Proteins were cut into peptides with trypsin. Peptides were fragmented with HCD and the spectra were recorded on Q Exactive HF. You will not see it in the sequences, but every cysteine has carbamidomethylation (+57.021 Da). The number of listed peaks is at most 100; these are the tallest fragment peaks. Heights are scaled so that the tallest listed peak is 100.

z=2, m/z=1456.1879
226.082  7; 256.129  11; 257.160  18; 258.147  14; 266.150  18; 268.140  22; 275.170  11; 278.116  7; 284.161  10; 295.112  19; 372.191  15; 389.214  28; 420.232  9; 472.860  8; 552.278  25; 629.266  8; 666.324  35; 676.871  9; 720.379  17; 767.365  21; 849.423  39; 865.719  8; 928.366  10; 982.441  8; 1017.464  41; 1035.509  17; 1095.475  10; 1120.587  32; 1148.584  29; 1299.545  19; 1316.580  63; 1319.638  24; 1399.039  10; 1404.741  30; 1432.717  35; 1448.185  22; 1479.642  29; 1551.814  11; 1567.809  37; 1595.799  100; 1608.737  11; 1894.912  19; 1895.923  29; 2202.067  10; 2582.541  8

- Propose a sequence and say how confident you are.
  1. (pyro)-QRPGQGLEWIGNIYPSDSYTNYNQK	secure, 99%

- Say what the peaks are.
  257.160 -> y2-H2O | 258.147 -> y2-NH3 | 268.140 -> b2 | 275.170 -> y2 | 278.116 -> NY internal | 372.191 -> y3-NH3 | 389.214 -> y3 | 552.278 -> y4 | 666.324 -> y5 | 720.379 -> b7 | 767.365 -> y6 | 849.423 -> b8 | 1017.464 -> y8 | 1035.509 -> b9 | 1120.587 -> a10 | 1148.584 -> b10 | 1299.545 -> y11-NH3 | 1316.580 -> y11 | 1319.638 -> b12 | 1479.642 -> y12 | 1567.809 -> a14 | 1595.799 -> b14 | 1894.912 -> b17 | 1895.923 -> b17 13C

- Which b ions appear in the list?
  b2, b7, b8, b9, b10, b12, b14 and b17.

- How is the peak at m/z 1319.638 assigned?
  The peak at m/z 1319.638 is the ion b12, which here means the first 12 residues (QRPGQGLEWIGN), charge 1+.

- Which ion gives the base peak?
  The ion at m/z 1595.799 is b14, corresponding to the first 14 residues (QRPGQGLEWIGNIY), charge 1+.